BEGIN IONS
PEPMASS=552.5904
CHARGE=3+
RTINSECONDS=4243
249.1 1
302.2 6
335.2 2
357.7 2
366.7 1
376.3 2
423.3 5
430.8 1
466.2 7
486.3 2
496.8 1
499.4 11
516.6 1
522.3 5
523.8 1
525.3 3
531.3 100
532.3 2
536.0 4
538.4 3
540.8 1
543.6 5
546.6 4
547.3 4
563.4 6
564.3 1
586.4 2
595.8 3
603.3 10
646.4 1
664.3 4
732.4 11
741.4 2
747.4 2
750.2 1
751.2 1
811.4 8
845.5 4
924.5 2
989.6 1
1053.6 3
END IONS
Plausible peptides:
* [+229.1629]-M[+15.9949]ADTFLEHMC[+57.0215]R	0.99
Monoisotopic mass: 1654.7469 Da | Share of listed intensity explained: 34% | Backbone bonds with an ion: 6 of 10 | Protein match: Pyruvate kinase PKM (PKM, P14618) | Taxon: Homo sapiens | Measured neutral mass: 1654.749 Da | Specificity: one end was not made by the enzyme
Fragment matches: y(5) (732.4) | y(4) (603.3) | b(5) (811.4) | y(3) (466.2) | y(4)(2+) (302.2) | b(3) (563.4) | y(6)(2+) (423.3) | y(6) (845.5) | b(4) (664.3) | precursor-H2O(3+) (546.6) | y(8)(2+) (547.3) | b(7) (1053.6) | y(8)-H2O(2+) (538.4) | b(6) (924.5) | y(5)-H2O(2+) (357.7) | b(3) M+1 (564.3)

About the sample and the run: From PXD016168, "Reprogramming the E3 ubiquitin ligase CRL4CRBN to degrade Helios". Origin (species): Homo sapiens. Sample conditions: run type: fraction series; strain: Jurkat; material: cells; health: T-cell acute lymphoblastic leukemia cell line; time: 4 hours; tmt channels: vehicle (DMSO) x3, ALV1 1 µM, ALV2 1 µM; fraction: 13. Protein cleavage by trypsin. Mass spectrometer: Orbitrap Fusion Lumos. Fragmentation method: CID. Fragments were measured at unit resolution, so match them within 0.5 m/z.